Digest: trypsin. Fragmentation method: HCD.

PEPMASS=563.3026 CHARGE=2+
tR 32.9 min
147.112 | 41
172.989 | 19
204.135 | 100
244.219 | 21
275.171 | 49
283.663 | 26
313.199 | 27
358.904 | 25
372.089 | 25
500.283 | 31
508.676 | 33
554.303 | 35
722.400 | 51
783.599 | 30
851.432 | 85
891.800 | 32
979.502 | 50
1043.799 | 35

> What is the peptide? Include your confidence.
GVRPGSPAEAGK
Confidence in the match: 99%

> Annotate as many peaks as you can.
y1 at 147.112, y2 at 204.135, y3 at 275.171, b3 at 313.199, b6 at 554.303, b8 at 722.400, b9 at 851.432, b11 at 979.502

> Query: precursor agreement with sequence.
The deviation from the calculated m/z of 563.3042 is -2.8 ppm.

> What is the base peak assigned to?
It is y2 at m/z 204.135: the last 2 residues (GK), charge 1+.

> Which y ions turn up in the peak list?
y1, y2 and y3.